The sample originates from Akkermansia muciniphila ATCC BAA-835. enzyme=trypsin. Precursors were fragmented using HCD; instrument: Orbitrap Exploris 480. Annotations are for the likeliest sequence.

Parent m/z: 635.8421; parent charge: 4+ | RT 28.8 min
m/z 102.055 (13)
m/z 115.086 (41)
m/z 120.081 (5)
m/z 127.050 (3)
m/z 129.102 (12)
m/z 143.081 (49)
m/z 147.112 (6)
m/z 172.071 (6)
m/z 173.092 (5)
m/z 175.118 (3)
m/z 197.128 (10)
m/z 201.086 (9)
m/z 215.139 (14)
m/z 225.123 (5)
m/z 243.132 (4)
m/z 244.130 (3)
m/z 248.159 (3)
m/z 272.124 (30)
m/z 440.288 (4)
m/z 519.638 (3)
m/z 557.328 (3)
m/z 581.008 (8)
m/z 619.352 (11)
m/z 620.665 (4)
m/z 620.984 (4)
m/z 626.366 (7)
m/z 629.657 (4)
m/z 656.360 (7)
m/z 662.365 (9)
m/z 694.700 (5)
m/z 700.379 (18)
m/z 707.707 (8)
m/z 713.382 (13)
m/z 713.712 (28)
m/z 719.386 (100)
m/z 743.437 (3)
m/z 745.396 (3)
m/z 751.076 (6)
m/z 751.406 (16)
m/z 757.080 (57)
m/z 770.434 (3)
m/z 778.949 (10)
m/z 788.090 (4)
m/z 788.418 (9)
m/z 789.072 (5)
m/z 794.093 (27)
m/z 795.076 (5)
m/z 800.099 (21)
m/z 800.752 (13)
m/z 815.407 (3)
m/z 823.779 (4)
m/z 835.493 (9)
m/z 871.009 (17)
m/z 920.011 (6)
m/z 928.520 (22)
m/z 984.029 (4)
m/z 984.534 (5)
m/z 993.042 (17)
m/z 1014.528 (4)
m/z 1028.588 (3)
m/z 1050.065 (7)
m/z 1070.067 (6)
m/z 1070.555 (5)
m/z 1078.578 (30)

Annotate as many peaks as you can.
mz,ion
102.055,Imm-E
115.086,a2+
129.102,y1-H2O+
143.081,b2+
147.112,y1+
172.071,int. GN
173.092,y3-NH3++
201.086,int. AE
215.139,int. EL-CO
225.123,int. EL-H2O
243.132,int. EL
244.130,a3+
248.159,y2+
272.124,b3+
519.638,y13+++
557.328,y14+++
581.008,y15+++
619.352,y16+++
662.365,y17+++
700.379,y18+++
719.386,y19+++
743.437,y12++
757.080,y20+++
770.434,y13-NH3++
778.949,y13++
800.099,y21+++
823.779,y22+++
835.493,y14++
871.009,y15++
920.011,y16-NH3++
928.520,y16++
984.029,y17-H2O++
984.534,y17-NH3++
993.042,y17++
1050.065,y18++
1070.067,y19-NH3++
1078.578,y19++

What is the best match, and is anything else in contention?
AAELGNEDALANVERVREKLNTK
Match confidence: 0.99
Alternative assignments: none close

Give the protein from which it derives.
Sel1 domain protein repeat-containing protein (Amuc_2163, B2UPU2), residues 896 to 918.